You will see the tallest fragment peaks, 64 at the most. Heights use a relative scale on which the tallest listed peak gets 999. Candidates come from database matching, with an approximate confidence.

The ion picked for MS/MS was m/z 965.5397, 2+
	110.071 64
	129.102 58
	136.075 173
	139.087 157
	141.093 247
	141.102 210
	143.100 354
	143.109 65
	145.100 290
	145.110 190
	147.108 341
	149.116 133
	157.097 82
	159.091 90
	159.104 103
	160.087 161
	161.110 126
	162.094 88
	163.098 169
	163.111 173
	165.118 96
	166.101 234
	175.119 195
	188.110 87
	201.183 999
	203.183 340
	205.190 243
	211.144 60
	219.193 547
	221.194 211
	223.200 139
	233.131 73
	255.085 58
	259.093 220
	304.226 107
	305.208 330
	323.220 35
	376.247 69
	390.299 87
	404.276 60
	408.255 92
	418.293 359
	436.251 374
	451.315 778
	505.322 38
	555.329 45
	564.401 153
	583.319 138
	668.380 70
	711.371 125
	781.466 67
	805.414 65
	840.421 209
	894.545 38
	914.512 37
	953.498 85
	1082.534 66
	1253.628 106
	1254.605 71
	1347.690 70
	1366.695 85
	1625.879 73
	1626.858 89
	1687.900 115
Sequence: (+304.21)-MFQELEGNLIK(+304.21) (highly likely, 90%)
Error: -10.7 ppm
Intensity explained: 24%
Cleavages seen: 9 of 10
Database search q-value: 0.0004
Neutral mass: 1929.065 Da
Stretches of unproven order: G7-N8
Peak assignments: 305.208 -> whole tag, 408.255 -> a(1), 436.251 -> b(1), 451.315 -> y(1), 555.329 -> a(2), 564.401 -> y(2), 583.319 -> b(2), 711.371 -> b(3), 840.421 -> b(4), 953.498 -> b(5), 1082.534 -> b(6), 1253.628 -> b(8), 1366.695 -> b(9)

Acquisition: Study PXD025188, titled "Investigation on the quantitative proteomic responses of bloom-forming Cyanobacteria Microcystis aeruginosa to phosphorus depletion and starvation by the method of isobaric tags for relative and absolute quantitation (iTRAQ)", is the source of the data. Species sampled: Microcystis aeruginosa. Experimental condition: strain: FACHB-905; material: cells; medium: BG-11 with varied phosphorus; time: 7 days; mixed conditions: phosphorus 5.4 mg/L (2 replicates), 0.054 mg/L (3 replicates), 0 mg/L (3 replicates); fraction: SCX fraction 5. The protein sample was treated with trypsin for digestion. Precursors were fragmented using HCD; instrument: Q Exactive HF.